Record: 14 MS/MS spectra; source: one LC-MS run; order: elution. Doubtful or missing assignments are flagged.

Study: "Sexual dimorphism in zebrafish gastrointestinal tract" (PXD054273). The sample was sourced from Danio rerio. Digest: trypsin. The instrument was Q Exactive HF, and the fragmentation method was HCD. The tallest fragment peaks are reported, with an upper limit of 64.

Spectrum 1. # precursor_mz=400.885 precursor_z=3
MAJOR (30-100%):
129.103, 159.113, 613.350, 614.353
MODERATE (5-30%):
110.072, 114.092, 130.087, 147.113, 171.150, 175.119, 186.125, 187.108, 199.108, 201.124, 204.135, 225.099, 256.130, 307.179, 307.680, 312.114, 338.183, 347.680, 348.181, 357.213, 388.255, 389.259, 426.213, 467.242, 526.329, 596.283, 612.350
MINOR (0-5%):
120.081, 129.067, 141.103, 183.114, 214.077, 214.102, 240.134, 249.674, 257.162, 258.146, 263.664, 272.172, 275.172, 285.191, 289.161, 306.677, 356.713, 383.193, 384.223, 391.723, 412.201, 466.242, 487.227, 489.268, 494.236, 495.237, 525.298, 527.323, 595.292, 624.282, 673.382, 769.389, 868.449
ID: IPGDRSRSNAK
Estimated probability: 0.30
Next best: none of these [0.70]
Annotation: 129.103 = y1-H2O, 130.087 = y1-NH3, 147.113 = y1, 201.124 = y2-NH3, 383.193 = b4, 391.723 = b7^2, 467.242 = y8^2

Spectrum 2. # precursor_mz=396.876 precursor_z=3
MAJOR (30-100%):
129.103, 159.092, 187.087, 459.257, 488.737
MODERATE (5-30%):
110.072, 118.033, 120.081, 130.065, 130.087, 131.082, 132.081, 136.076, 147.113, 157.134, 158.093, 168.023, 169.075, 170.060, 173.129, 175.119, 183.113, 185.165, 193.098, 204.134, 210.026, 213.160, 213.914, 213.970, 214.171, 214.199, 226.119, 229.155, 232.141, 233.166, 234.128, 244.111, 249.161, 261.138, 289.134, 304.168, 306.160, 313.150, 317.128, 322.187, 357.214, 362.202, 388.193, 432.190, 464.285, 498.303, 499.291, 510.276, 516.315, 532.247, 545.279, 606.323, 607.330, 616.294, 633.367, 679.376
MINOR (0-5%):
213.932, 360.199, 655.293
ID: VILAC[Carbamidomethyl]RDEGR
Estimated probability: 0.90
Next best: n/a
Annotation: 158.093 = y1-NH3, 175.119 = y1, 185.165 = a2, 213.160 = b2, 232.141 = y2, 357.214 = b6^2, 432.190 = y7^2, 488.737 = y8^2, 545.279 = y9^2

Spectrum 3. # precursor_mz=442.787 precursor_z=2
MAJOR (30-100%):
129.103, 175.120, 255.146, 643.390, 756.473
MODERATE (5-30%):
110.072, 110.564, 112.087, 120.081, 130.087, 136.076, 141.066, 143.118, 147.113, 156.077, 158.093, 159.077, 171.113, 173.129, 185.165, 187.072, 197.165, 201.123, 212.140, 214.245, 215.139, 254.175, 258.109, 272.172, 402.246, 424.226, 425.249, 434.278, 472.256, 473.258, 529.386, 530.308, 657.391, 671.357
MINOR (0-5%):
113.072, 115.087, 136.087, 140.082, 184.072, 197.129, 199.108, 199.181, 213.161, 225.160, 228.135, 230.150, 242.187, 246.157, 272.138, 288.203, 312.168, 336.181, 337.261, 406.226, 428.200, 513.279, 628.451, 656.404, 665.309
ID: KIIQNLR
Estimated probability: 0.98
Next best: n/a
Annotation: 112.087 = imm R-NH3, 158.093 = y1-NH3, 175.120 = y1, 225.160 = b2-NH3, 242.187 = b2, 288.203 = y2, 337.261 = b3-H2O, 402.246 = y3, 434.278 = precursor-NH3^2, 513.279 = y4-NH3, 530.308 = y4, 643.390 = y5, 756.473 = y6

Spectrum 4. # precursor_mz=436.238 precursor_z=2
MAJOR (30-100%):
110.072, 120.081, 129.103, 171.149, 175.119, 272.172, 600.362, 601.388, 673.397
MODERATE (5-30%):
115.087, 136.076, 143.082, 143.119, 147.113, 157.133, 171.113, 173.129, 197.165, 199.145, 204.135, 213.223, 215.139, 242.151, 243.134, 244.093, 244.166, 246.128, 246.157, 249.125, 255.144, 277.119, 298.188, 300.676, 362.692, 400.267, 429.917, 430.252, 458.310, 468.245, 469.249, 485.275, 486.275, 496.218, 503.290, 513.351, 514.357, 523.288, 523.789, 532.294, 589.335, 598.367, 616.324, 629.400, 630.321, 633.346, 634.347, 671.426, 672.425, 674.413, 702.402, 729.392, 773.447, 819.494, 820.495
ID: AAVAWEPK
Estimated probability: 0.35
Next best: none of these [0.65]
Annotation: 115.087 = a2, 129.103 = y1-H2O, 143.082 = b2, 147.113 = y1, 242.151 = b3, 244.166 = y2, 630.321 = y5, 729.392 = y6

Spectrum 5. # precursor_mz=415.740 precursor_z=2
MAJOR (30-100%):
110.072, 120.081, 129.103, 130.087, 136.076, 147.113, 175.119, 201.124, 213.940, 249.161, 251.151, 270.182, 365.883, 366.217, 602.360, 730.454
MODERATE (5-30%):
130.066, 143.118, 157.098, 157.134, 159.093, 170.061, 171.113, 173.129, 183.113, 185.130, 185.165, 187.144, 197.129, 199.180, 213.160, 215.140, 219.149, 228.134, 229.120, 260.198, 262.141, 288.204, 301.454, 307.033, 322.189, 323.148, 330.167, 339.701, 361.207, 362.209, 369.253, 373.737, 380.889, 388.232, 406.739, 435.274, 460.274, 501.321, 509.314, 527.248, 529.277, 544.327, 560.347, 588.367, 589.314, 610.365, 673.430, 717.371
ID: DLTLVNR
Estimated probability: 0.25
Next best: none of these [0.75]
Annotation: 175.119 = y1, 201.124 = a2, 229.120 = b2, 330.167 = b3, 388.232 = y3, 406.739 = precursor-H2O^2, 501.321 = y4, 602.360 = y5

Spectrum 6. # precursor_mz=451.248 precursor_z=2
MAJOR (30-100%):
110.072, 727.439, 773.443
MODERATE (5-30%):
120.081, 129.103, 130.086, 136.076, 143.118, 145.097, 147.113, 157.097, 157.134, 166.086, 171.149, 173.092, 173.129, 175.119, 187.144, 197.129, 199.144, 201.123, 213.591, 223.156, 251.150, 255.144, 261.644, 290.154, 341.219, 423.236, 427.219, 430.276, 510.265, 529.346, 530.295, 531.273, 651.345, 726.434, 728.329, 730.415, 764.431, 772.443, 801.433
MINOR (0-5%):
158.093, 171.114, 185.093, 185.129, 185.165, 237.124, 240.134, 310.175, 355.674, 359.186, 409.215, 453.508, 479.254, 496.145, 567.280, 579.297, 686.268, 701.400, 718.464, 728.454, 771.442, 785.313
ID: HLLDTFR
Estimated probability: 0.30
Next best: none of these [0.70]
Annotation: 110.072 = imm H, 120.081 = imm F, 158.093 = y1-NH3, 175.119 = y1, 223.156 = a2, 240.134 = b4^2, 251.150 = b2, 423.236 = y3, 479.254 = b4, 651.345 = y5, 764.431 = y6

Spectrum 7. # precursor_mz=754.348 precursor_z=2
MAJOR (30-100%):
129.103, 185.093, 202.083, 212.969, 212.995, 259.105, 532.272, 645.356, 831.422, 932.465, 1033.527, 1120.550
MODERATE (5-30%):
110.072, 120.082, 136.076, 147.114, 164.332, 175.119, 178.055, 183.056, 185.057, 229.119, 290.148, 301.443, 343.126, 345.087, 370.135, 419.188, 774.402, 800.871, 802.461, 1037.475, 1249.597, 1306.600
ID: unassigned

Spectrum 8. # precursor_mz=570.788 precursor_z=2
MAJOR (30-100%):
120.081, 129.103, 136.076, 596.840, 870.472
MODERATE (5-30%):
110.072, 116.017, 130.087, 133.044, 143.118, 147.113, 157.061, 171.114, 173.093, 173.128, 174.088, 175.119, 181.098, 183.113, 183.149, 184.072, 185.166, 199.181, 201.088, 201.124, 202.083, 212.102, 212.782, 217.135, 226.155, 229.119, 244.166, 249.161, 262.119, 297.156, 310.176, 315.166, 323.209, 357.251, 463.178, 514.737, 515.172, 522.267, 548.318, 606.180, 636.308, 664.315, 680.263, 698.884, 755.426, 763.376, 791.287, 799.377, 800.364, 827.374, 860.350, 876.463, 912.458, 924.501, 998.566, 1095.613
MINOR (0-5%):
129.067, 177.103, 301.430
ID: EVLYNPSYR
Estimated probability: 0.90
Next best: n/a
Annotation: 136.076 = imm Y, 175.119 = y1, 201.124 = a2, 229.119 = b2, 522.267 = y4, 636.308 = y5, 799.377 = y6, 912.458 = y7

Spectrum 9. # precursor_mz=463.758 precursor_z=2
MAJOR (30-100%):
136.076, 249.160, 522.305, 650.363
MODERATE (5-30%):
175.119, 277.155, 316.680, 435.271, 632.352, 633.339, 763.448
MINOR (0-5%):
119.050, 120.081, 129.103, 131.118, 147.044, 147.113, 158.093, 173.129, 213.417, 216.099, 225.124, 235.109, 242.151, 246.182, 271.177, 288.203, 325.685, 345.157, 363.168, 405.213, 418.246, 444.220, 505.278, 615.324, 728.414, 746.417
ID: YLQSFLR
Estimated probability: 0.50
Next best: YLQSFIR [0.50]
I/L variants: identical fragment masses.
Annotation for the first candidate: 120.081 = imm F, 136.076 = imm Y, 158.093 = y1-NH3, 175.119 = y1, 216.099 = QS internal, 235.109 = SF internal, 242.151 = LQ internal, 249.160 = a2, 271.177 = y2-NH3, 277.155 = b2, 288.203 = y2, 316.680 = y5-H2O^2, 325.685 = y5^2, 345.157 = QSF-H2O internal, 363.168 = QSF internal, 405.213 = b3, 418.246 = y3-NH3, 435.271 = y3, 505.278 = y4-NH3, 522.305 = y4, 632.352 = y5-H2O, 633.339 = y5-NH3, 650.363 = y5, 746.417 = y6-NH3, 763.448 = y6

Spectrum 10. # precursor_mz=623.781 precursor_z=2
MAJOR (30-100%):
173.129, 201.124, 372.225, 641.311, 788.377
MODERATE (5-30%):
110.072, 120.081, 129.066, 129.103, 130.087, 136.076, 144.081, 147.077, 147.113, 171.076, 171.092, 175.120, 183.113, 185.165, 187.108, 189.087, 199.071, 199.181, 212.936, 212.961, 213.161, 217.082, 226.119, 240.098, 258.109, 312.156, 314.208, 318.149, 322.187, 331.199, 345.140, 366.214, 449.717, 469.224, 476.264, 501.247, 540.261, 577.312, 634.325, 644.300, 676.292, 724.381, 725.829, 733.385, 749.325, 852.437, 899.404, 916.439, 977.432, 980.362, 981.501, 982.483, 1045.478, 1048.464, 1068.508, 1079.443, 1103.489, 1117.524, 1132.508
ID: unidentified

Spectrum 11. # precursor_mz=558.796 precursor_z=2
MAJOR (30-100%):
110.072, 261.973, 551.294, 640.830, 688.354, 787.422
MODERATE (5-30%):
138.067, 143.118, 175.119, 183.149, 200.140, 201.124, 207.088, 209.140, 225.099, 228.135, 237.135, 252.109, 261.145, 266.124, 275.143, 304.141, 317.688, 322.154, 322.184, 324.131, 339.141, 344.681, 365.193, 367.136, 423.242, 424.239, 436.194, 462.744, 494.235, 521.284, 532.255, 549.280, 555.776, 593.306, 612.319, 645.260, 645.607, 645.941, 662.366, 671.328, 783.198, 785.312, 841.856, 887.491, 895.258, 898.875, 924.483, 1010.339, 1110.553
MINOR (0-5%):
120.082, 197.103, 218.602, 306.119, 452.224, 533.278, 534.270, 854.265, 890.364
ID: no confident match

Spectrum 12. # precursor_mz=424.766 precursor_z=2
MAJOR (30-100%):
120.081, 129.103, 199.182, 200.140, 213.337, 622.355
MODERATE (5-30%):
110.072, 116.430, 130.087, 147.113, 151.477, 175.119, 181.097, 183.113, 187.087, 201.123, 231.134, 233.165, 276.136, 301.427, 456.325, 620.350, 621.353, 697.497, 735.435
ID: no confident match

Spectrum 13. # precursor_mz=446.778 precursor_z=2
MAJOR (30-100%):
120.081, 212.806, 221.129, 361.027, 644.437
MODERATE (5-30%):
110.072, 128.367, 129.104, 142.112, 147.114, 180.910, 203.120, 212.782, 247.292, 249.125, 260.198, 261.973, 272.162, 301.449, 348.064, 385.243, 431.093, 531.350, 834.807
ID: TFLASLIK
Estimated probability: 0.80
Next best: none of these [0.20]
Annotation: 120.081 = imm F, 129.104 = y1-H2O, 147.114 = y1, 221.129 = a2, 249.125 = b2, 260.198 = y2, 272.162 = LAS internal, 385.243 = LASL internal, 531.350 = y5, 644.437 = y6

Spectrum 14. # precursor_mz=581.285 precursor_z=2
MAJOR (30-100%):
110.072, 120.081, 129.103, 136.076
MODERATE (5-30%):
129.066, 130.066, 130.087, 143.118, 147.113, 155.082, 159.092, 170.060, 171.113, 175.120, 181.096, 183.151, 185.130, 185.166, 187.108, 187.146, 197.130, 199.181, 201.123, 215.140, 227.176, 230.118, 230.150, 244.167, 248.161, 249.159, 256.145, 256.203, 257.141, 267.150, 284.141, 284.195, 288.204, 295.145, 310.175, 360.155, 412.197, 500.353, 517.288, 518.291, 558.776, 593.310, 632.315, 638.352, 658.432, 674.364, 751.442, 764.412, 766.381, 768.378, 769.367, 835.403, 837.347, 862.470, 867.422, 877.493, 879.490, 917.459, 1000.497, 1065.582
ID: no confident match